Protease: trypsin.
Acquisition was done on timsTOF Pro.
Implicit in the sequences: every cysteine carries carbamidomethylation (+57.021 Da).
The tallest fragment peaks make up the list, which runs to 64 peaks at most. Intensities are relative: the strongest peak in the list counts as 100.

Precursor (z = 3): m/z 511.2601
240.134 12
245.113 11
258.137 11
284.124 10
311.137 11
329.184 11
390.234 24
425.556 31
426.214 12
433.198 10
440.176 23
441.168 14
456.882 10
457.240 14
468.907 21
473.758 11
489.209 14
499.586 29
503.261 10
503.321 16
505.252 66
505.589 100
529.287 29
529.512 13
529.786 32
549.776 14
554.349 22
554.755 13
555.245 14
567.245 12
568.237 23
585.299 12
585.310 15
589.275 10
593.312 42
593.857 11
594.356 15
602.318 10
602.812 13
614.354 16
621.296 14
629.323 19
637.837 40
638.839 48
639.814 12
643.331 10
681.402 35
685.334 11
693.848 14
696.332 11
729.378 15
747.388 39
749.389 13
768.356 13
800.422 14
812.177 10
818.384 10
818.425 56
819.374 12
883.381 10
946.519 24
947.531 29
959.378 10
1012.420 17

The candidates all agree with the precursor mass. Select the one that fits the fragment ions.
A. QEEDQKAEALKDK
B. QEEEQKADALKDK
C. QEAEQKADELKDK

C fits best. The matched b and y ions number 3 for A, 3 for B and 8 for C.

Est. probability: 99%
Ion assignments:
* 245.11 = y2-NH3
* 311.14 = b3-H2O
* 390.23 = y3
* 425.56 = y11^3
* 440.18 = b4-H2O
* 441.17 = b4-NH3
* 457.24 = AEQK internal
* 473.76 = y8^2
* 503.32 = y4
* 505.25 = parent-H2O^3
* 505.59 = parent-NH3^3
* 529.29 = y9-NH3^2
* 529.79 = y9-NH3^2 isotope
* 568.24 = b5-H2O
* 593.31 = y10-H2O^2
* 602.32 = y10^2
* 614.35 = y5-H2O
* 629.32 = y11-NH3^2
* 637.84 = y11^2
* 693.85 = y12-NH3^2
* 696.33 = b6-H2O
* 729.38 = y6-H2O
* 747.39 = y6
* 768.36 = b7-NH3
* 800.42 = y7-H2O
* 818.43 = y7
* 883.38 = b8-NH3
* 946.52 = y8
* 1012.42 = b9-NH3